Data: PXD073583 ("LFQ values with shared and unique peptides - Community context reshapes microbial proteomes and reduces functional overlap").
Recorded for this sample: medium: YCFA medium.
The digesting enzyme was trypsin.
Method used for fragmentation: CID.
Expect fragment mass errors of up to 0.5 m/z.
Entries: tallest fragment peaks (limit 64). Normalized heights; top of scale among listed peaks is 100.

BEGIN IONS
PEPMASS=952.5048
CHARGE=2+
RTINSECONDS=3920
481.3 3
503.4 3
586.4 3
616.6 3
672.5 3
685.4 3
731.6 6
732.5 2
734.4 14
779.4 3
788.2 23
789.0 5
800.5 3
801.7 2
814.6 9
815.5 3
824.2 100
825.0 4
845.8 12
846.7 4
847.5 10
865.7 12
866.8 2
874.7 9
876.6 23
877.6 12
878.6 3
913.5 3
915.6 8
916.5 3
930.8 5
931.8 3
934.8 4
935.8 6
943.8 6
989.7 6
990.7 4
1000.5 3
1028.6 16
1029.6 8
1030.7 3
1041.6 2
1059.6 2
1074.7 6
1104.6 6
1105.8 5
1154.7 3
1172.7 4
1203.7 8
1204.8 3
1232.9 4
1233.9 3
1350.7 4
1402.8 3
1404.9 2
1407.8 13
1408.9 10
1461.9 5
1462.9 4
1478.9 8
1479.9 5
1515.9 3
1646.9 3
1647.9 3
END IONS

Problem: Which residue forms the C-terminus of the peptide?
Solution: Lysine (K).

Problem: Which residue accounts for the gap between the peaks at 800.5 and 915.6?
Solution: The peaks are 115.1 apart, matching aspartate (D) with residue mass 115.0.

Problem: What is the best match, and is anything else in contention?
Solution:
- TLDIGGDKDIPYLNLEK (prob. 0.99)

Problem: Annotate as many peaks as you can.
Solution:
y4	503.4
y5	616.6
y6	779.4
y7	876.6
y8	989.7
y9	1104.6
y10	1232.9
y12	1404.9
y13	1461.9
y13++	731.6
y14++	788.2
y15++	845.8
b7	672.5
b8	800.5
b9	915.6
b10	1028.6
b14	1515.9
y7 M+1	877.6
b9 M+1	916.5
y8 M+1	990.7
b10 M+1	1029.6
y9 M+1	1105.8
y10 M+1	1233.9
y13 M+1	1462.9